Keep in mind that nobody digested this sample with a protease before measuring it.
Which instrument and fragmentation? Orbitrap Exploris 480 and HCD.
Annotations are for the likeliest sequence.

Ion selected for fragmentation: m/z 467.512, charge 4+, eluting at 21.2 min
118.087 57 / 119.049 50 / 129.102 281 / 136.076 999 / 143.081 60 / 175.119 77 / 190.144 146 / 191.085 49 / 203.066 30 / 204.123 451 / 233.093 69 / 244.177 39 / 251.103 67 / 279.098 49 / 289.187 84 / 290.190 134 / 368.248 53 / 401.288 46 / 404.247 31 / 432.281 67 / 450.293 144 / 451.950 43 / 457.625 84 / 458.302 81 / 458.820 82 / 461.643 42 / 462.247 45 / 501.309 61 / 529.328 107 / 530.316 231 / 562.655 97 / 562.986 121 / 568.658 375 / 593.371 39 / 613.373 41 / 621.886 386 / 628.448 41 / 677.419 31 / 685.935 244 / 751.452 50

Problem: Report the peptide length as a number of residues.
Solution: It contains 16 residues.

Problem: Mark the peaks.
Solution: 175.119 is y1 +R; 401.288 is y3 +LI; 628.448 is y5 +KV; 450.293 is y7^2+ +RD; 529.328 is y9^2+ +GT; 593.371 is y10^2+ +K; 621.886 is y11^2+ +G; 685.935 is y12^2+ +K; 457.625 is y12^3+; 751.452 is y13^2+ +M; 501.309 is y13^3+; 530.316 is y14^3+ +S; 568.658 is y15^3+ +D; 279.098 is b2 +YD; 613.373 is y11-NH3^2+; 677.419 is y12-NH3^2+; 251.103 is a2; 203.066 is int. DS; 136.076 is imm(Y)

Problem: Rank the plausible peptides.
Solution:
1. YDSMKGKGTRDKVLIR [99%]

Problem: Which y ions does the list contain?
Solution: y1, y3, y5, y7, y9, y10, y11, y12, y13, y14 and y15.

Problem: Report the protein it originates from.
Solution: Annexin A2 (ANXA2, P07355), residues 275 to 290; it is shared, with other genes numbering 1.